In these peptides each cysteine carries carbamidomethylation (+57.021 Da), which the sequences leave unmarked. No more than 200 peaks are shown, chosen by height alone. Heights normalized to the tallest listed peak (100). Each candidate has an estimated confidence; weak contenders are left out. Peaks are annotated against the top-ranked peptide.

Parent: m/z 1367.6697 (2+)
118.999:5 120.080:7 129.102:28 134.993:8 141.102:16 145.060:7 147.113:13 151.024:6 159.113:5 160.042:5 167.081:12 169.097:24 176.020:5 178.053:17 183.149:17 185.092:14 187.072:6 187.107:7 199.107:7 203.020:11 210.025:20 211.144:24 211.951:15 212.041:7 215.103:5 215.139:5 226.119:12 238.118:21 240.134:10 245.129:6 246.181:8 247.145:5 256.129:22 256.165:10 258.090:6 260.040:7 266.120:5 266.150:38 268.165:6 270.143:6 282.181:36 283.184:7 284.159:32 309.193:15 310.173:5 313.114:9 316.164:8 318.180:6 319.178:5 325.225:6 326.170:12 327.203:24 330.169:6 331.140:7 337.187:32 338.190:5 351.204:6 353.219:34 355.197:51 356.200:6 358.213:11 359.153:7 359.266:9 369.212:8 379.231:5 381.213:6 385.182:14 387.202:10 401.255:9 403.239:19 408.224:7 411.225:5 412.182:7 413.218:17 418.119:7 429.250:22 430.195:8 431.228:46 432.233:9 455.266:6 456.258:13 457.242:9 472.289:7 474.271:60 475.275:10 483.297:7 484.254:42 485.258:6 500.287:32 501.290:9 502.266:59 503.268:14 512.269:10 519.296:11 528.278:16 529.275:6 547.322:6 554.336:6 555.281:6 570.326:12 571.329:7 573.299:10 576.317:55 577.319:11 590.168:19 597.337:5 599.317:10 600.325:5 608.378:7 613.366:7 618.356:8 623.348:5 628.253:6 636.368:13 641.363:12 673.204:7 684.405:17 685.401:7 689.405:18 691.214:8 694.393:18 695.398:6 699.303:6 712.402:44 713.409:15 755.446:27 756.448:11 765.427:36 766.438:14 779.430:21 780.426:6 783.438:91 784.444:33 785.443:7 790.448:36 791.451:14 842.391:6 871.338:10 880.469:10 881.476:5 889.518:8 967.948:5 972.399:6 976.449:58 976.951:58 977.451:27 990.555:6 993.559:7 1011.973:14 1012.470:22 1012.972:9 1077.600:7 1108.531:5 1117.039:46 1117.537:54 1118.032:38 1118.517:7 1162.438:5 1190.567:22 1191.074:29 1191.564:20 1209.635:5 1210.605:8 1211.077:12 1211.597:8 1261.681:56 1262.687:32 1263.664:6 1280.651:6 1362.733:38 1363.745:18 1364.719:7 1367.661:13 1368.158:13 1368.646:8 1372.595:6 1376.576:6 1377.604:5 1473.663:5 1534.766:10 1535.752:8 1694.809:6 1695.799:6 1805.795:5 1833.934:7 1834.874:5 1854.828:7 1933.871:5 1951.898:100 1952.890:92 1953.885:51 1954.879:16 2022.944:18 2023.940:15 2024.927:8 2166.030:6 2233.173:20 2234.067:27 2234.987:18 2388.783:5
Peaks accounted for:
| m/z | ion |
|---|---|
| 147.11 | y1 +K |
| 246.18 | y2 +V |
| 359.27 | y3 +L |
| 519.30 | y4 +C |
| 576.32 | y5 +G |
| 689.41 | y6 +L |
| 790.45 | y7 +T |
| 889.52 | y8 +V |
| 990.56 | y9 +T |
| 1077.60 | y10 +S |
| 1261.68 | y12 +PS |
| 1362.73 | y13 +T |
| 1534.77 | y15 +GD |
| 1694.81 | y16 +C |
| 1854.83 | y17 +C |
| 1951.90 | y18 +P |
| 976.45 | y18^2 |
| 2022.94 | y19 +A |
| 1011.97 | y19^2 |
| 1117.04 | y21^2 +PL |
| 1190.57 | y22^2 +F |
| 169.10 | b2 +AP |
| 256.13 | b3 +S |
| 355.20 | b4 +V |
| 502.27 | b5 +F |
| 599.32 | b6 +P |
| 712.40 | b7 +L |
| 783.44 | b8 +A |
| 1372.60 | b13 |
| 1473.66 | b14 +T |
| 129.10 | y1-18 |
| 1933.87 | y18-18 |
| 1108.53 | y21-17^2 |
| 238.12 | b3-18 |
| 337.19 | b4-18 |
| 484.25 | b5-18 |
| 694.39 | b7-18 |
| 765.43 | b8-18 |
| 141.10 | a2 |
| 327.20 | a4 |
| 474.27 | a5 |
| 684.41 | a7 |
| 755.45 | a8 |
| 1367.66 | p^2 |
| 159.11 | int. SV-28 |
| 167.08 | int. PS-18 |
| 183.15 | int. PL-28 |
| 185.09 | int. PS |
| 187.11 | int. SV |
| 199.11 | int. TP |
| 211.14 | int. PL |
| 215.14 | int. TL |
| 245.13 | int. FP |
| 247.15 | int. VF |
| 258.09 | int. PC |
| 266.15 | int. PSV-18 |
| 282.18 | int. PLA |
| 284.16 | int. PSV |
| 331.14 | int. LGC |
| 358.21 | int. FPL |
| 379.23 | int. PLAP |
| 418.12 | int. PCC |
| 429.25 | int. FPLA |
| 431.23 | int. PSVF |
| 528.28 | int. PSVFP |
| 590.17 | int. PCCGD |
| 641.36 | int. PSVFPL |
| 691.21 | int. PCCGDT |
| 120.08 | Imm-F |
| 283.18 | int. PLA M+1 |
| 338.19 | b4-18 M+1 |
| 356.20 | b4 M+1 |
| 432.23 | int. PSVF M+1 |
| 475.28 | a5 M+1 |
| 485.26 | b5-18 M+1 |
| 503.27 | b5 M+1 |
| 577.32 | y5 M+1 |
| 600.33 | b6 M+1 |
| 695.40 | b7-18 M+1 |
| 713.41 | b7 M+1 |
| 756.45 | a8 M+1 |
| 784.44 | b8 M+1 |
| 785.44 | b8 M+2 |
| 791.45 | y7 M+1 |
| 976.95 | y18^2 M+1 |
| 977.45 | y18^2 M+2 |
| 1012.47 | y19^2 M+1 |
| 1012.97 | y19^2 M+2 |
| 1117.54 | y21^2 M+1 |
| 1118.03 | y21^2 M+2 |
| 1191.07 | y22^2 M+1 |
| 1262.69 | y12 M+1 |
| 1363.75 | y13 M+1 |
| 1368.16 | p^2 M+1 |
| 1695.80 | y16 M+1 |
| 1952.89 | y18 M+1 |
| 1953.89 | y18 M+2 |
| 1954.88 | y18 M+3 |
| 2023.94 | y19 M+1 |
| 2024.93 | y19 M+2 |
Putative IDs:
- APSVFPLAPCCGDTPSSTVTLGCLVK (99%)
Molecular formula: C118H192N30O38S3; Stretches of unproven order: A1-P2, G12-D13, P15-S16

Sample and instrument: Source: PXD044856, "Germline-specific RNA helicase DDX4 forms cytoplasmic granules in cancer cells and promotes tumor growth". Species sampled: Homo sapiens. Sample conditions: treatment: anti-DDX4 immunoprecipitation; extract: immunoprecipitate. Digestion of the proteins employed trypsin. Note that the data were acquired on LTQ Orbitrap Elite with HCD fragmentation.